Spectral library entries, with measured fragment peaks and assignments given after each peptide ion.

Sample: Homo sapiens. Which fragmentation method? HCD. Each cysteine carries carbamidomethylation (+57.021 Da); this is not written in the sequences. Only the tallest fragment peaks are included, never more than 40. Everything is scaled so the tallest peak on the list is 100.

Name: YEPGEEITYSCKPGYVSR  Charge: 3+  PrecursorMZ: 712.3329
155.082 17 internal-PG
171.076 11
175.119 14 y1
202.086 11
210.026 9
265.118 77 a2
284.124 18 internal-EPG
293.113 31 b2
339.682 8 y6 2+
413.167 39 internal-EPGE
498.258 10
526.250 15 internal-PGEEI
581.301 7 y5
599.800 16
608.794 8 y10 2+
609.291 16
614.962 77 y16 3+
627.286 8
655.335 8
659.319 25 y11 2+
665.291 9
678.358 100 y6
715.855 13 y12 2+
772.355 7
780.378 14 y13 2+
780.882 17 y13 2+ 13C
802.351 20
806.454 9 y7
844.897 15 y14 2+
845.409 11
873.412 49 y15 2+
877.413 7
915.436 15
921.938 91 y16 2+
966.481 12 y8
1053.512 31 y9
1165.516 11
1181.583 9
1216.582 18 y10
1317.626 28 y11
Reliability: 99%

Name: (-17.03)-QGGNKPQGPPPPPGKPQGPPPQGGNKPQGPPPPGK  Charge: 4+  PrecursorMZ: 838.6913
126.055 22
127.087 30 internal-GP-CO
129.102 62 y1-H2O
155.082 29 internal-GP
195.113 17 internal-PP
226.119 66 internal-PQ
283.141 45 b6 2+
283.177 27 y3-H2O
301.188 21 y3
375.680 22 b8 2+
380.230 50 y4-H2O
398.241 44 y4
424.207 72 b9 2+
451.194 37 b5-NH3
472.734 34 b10 2+
477.283 25 internal-PPPGK
495.293 29 y5
574.339 16 internal-PPPPGK
592.347 22 y6
644.674 30 y20 3+
649.367 21 y7
750.353 100 b8
776.915 23 y16 2+
825.442 37 y17 2+
835.783 17 y26 3+
847.402 19 b9
853.953 40 y18 2+
868.468 28
874.479 83 y9
909.475 19 y19-NH3 2+
953.519 23
957.501 21
962.179 20 y30 3+
966.509 99 y20 2+
1041.514 20 b11
1058.539 16
1107.595 38 y23 2+
1156.122 38 y24 2+
1204.647 32 y25 2+
1420.734 35 b15
Reliability: 99%